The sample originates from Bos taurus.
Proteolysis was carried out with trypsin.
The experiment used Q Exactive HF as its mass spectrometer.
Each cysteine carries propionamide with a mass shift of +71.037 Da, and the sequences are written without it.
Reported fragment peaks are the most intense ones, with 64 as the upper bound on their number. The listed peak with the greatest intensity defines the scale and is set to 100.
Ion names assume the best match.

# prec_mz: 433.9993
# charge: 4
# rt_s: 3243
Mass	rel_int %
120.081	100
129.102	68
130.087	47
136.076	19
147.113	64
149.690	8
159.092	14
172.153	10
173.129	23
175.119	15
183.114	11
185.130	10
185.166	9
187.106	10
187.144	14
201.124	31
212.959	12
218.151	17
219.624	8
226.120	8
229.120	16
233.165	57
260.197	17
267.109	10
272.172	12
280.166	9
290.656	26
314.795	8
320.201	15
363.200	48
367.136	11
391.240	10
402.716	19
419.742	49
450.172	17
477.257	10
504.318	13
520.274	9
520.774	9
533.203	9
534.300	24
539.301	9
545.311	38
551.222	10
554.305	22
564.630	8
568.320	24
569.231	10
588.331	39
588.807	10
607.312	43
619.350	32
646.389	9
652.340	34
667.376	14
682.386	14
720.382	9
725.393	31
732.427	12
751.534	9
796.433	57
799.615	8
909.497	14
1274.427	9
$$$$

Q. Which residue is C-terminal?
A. That is lysine (K).

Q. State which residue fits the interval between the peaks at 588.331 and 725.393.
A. Observed difference: 137.062. Matching residue: histidine (H). Residue mass: 137.059.

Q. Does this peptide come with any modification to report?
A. No, nothing to report.

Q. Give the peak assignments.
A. y1 +K = 147.113; y2 +A = 218.151; y5 +EQL = 588.331; y6 +H = 725.393; y6++ = 363.200; y7++ +I = 419.742; y7+++ = 280.166; y8++ +D = 477.257; y12++ = 682.386; y14+++ +NR = 545.311; b5 = 554.305; b6 +L = 667.376; y1-H2O = 129.102; y1-NH3 = 130.087; y2-NH3 = 201.124

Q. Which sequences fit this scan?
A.
* VNRPSLLDIHEQLAK (secure, 99%)

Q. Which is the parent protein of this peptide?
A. Solute carrier family 12 member 1 (SLC12A1, A0AAA9RWL3), residues 126 to 140.

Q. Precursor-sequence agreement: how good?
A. The computed m/z is 433.9981; the error is therefore +2.8 ppm.

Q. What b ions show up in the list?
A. b5 and b6.